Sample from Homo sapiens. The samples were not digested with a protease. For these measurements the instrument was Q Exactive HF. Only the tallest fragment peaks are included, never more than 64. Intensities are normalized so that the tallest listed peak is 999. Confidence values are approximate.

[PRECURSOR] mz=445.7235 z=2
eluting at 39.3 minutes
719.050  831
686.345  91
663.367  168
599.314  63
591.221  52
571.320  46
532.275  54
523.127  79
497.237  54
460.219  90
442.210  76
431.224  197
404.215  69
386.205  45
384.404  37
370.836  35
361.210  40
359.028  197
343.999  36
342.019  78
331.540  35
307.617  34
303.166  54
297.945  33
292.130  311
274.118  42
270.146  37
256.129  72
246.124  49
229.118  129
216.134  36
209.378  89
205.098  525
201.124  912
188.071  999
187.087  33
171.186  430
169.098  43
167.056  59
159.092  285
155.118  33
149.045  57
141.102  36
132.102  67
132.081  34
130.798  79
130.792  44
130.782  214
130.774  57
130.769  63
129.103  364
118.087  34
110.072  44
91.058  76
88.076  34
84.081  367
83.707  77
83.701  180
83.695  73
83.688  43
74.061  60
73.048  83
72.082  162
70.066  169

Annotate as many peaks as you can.
  205.098 y1
  84.081 imm K-NH3
  292.130 y2
  159.092 imm W
  431.224 b5
  70.066 imm P
  686.345 b8
  460.219 y4
  442.210 y4-H2O
  256.129 b6-NH3²⁺
  599.314 b7
  303.166 b3
  571.320 a7
  274.118 y2-H2O
  216.134 b2
  187.087 y1-H2O

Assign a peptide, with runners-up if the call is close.
KSSGAPASW
Estimated probability: 99%
Lower-ranked matches: n/a

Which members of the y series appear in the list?
y1, y2 and y4.

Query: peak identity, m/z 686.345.
m/z 686.345: b8, the first 8 residues (KSSGAPAS), charge 1+.